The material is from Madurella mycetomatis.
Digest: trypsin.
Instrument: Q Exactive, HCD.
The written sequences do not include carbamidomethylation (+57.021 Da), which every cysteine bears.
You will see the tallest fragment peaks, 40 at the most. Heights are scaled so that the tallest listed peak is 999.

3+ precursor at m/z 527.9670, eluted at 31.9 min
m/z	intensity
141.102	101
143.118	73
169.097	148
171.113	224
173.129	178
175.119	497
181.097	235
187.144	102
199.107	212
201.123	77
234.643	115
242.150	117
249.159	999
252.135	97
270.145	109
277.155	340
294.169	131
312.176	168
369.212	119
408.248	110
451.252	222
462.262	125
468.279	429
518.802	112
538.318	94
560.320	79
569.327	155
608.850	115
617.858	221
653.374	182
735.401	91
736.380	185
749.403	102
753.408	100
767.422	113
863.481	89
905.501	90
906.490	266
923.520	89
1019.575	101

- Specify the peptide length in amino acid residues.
  Number of residues: 14.

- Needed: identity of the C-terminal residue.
  The residue is arginine (R).

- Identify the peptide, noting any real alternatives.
  LYAPTIGIAVDHRR
Confidence: 0.99

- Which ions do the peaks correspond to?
  141.10: internal-AP-CO; 143.12: internal-IG-CO; 169.10: internal-AP; 171.11: internal-IG; 175.12: y1+; 181.10: internal-PT-H2O; 199.11: internal-PT; 234.64: y3++; 242.15: internal-GIA; 249.16: a2+; 252.14: internal-APT-H2O; 270.15: internal-APT; 277.16: b2+; 294.17: internal-HR; 369.21: internal-PTIG; 451.25: y3-NH3+; 462.26: y8++; 468.28: y3+; 518.80: y9++; 560.32: y10-H2O++; 569.33: y10++; 608.85: y11-H2O++; 617.86: y11++; 653.37: y12++; 735.40: y6-H2O+; 736.38: y6-NH3+; 753.41: y6+; 905.50: y8-H2O+; 906.49: y8-NH3+; 923.52: y8+; 1019.58: y9-NH3+